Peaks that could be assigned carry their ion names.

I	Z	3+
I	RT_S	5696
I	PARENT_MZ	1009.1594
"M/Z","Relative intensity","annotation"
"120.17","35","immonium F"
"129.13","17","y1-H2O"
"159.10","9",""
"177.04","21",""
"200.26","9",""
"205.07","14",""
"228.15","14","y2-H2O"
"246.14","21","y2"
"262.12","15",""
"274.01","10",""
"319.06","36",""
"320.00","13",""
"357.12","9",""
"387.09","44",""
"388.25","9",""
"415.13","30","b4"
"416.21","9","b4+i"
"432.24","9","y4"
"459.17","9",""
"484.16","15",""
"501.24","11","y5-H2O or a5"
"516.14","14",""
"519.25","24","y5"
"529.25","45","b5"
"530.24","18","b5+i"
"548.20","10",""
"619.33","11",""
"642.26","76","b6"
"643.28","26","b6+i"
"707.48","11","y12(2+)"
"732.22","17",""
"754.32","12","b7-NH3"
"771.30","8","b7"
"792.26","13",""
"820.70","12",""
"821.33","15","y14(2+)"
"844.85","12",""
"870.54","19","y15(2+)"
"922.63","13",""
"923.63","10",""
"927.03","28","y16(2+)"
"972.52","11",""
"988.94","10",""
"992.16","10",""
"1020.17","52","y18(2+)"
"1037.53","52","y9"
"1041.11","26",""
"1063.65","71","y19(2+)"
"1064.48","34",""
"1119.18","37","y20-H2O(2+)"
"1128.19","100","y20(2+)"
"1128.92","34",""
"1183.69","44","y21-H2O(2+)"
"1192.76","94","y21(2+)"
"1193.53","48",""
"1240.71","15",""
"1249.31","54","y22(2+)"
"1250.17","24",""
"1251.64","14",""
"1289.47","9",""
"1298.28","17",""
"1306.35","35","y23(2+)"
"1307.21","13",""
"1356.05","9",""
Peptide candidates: {"(pyro)-QVGFNLEESGELVNLFNDPQRHSADVK": "near certain, 99%"}
Formula: C132H201N37O45 | Precursor mass error: -0.4 ppm | Cleavages seen: 14 of 26 | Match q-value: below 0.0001

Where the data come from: enzyme=trypsin. Setup: Orbitrap Fusion, HCD. MS2 resolution: low (0.5 m/z tolerance).